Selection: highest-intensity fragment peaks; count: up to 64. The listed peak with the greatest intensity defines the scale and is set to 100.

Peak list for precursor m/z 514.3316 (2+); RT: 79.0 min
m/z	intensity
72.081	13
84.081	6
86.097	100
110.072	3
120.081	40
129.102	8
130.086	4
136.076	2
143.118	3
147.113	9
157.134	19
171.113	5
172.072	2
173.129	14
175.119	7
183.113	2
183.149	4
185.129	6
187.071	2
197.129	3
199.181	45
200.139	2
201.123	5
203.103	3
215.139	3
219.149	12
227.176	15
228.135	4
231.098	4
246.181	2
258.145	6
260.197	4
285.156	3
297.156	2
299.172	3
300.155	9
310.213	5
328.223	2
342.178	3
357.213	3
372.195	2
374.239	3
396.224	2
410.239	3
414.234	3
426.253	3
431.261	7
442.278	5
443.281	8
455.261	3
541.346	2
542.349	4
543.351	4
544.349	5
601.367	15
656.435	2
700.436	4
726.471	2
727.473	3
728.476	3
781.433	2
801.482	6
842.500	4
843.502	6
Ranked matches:
1. LITVGLGNLK (confidence 99%)
PTMs: none | Elemental formula: C47H86N12O13 | Precursor mass error: +4.8 ppm | Explained intensity: 64% | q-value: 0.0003 | Precursor neutral mass: 1026.649 Da
Fragment assignments: 72.081 [immonium V]; 84.081 [immonium K-NH3]; 86.097 [immonium L/I]; 129.102 [y1-H2O]; 130.086 [y1-NH3]; 143.118 [GL-CO internal]; 147.113 [y1]; 171.113 [GL internal]; 172.072 [GN internal]; 173.129 [TV-CO internal]; 183.113 [TV-H2O internal]; 197.129 [IT-H2O internal]; 199.181 [a2]; 200.139 [NL-CO internal]; 201.123 [TV internal]; 215.139 [IT internal]; 227.176 [b2]; 228.135 [NL internal]; 258.145 [TVG internal]; 260.197 [y2]; 285.156 [LGN internal]; 310.213 [b3-H2O]; 328.223 [b3]; 342.178 [GLGN internal]; 357.213 [y3-NH3]; 374.239 [y3]; 414.234 [y4-NH3]; 431.261 [y4]; 544.349 [y5]; 601.367 [y6]; 700.436 [y7]; 801.482 [y8]

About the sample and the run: The sample was obtained from Staphylococcus aureus. Sample conditions: strain: SA191REV (sequence type 239); material: cells; medium: LB. Cleaved with trypsin. Analysis was carried out on Q Exactive HF.